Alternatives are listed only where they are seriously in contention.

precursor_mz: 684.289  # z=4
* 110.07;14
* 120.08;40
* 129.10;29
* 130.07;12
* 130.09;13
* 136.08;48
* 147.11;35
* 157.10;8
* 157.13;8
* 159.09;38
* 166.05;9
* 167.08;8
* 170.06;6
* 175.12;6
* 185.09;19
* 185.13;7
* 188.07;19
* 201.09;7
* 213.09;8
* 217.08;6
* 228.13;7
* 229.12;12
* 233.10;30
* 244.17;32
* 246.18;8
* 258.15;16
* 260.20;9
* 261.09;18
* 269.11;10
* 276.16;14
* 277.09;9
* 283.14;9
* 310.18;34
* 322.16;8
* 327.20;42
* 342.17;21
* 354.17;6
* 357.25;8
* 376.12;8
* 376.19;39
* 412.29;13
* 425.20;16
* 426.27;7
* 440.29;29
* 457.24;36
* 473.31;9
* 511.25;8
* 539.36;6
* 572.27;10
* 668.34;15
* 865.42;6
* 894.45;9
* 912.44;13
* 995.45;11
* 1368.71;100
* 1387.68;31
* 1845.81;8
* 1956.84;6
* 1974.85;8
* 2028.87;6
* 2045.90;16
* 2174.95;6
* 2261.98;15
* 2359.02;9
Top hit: MEDPSEAENNDDHRVPSLFC(+57.02)DEK
Estimated probability: 0.99
Modified residues: carbamidomethylation on C20
Chemical formula: C111H168N32O45S2
Calculated mass: 2733.1283 Da
Explained intensity: 31%
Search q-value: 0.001
Order not shown by the fragments: M1-E2, N9-D12, H13-V15, P16-D21
Assigned peaks:
m/z 147.11: y1
m/z 276.16: y2
m/z 995.45: y8
m/z 1387.68: y11
m/z 1845.81: y15
m/z 1974.85: y16
m/z 2045.90: y17
m/z 2174.95: y18
m/z 2261.98: y19
m/z 2359.02: y20
m/z 261.09: b2
m/z 376.12: b3
m/z 129.10: y1-H2O
m/z 130.09: y1-NH3
m/z 258.15: y2-H2O
m/z 1956.84: y16-H2O
m/z 2028.87: y17-NH3
m/z 233.10: a2
m/z 110.07: Imm-H
m/z 120.08: Imm-F

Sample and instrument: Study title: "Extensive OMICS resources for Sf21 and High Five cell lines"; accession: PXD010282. The study's record names Spodoptera frugiperda and Trichoplusia ni. The sample: strain: Sf21; material: cells; extract: tryptic peptides, high pH reversed-phase prefractionated; method: MaxQuant Andromeda peak list, HCD FTMS. Digestion of the proteins employed trypsin. These are deconvoluted peaks, so an ion of higher charge, the precursor included, can appear at its 1+ m/z.